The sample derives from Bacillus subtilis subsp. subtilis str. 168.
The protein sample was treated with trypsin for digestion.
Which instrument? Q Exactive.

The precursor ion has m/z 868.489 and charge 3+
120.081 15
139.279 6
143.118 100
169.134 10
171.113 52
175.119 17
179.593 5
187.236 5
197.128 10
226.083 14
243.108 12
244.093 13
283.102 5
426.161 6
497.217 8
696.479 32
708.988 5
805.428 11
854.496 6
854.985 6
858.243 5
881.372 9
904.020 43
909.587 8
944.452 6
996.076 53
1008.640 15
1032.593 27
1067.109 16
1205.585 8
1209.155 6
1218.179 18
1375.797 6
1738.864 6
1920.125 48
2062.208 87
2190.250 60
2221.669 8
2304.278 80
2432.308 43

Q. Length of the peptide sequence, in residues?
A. 25 residues.

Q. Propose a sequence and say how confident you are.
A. AVENGAAAIVAEREVDVNVPVIIVR
Posterior probability: 0.99
Alternative assignments: none in contention

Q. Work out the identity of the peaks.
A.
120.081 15 ?
139.279 6 ?
143.118 100 a2
169.134 10 internal VP-CO
171.113 52 b2
175.119 17 y1
179.593 5 ?
187.236 5 ?
197.128 10 internal VP
226.083 14 internal EN-H2O
243.108 12 internal NGA
244.093 13 internal EN
283.102 5 ?
426.161 6 ?
497.217 8 ?
696.479 32 y6
708.988 5 ?
805.428 11 ?
854.496 6 y15(2+)
854.985 6 ?
858.243 5 ?
881.372 9 ?
904.020 43 y16(2+)
909.587 8 y8
944.452 6 ?
996.076 53 y18(2+)
1008.640 15 y9
1032.593 27 ?
1067.109 16 y20(2+)
1205.585 8 ?
1209.155 6 ?
1218.179 18 ?
1375.797 6 ?
1738.864 6 ?
1920.125 48 y17
2062.208 87 y19
2190.250 60 y21
2221.669 8 ?
2304.278 80 y22
2432.308 43 ?

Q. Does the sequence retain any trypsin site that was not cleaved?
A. Yes; the enzyme missed 1, after R13.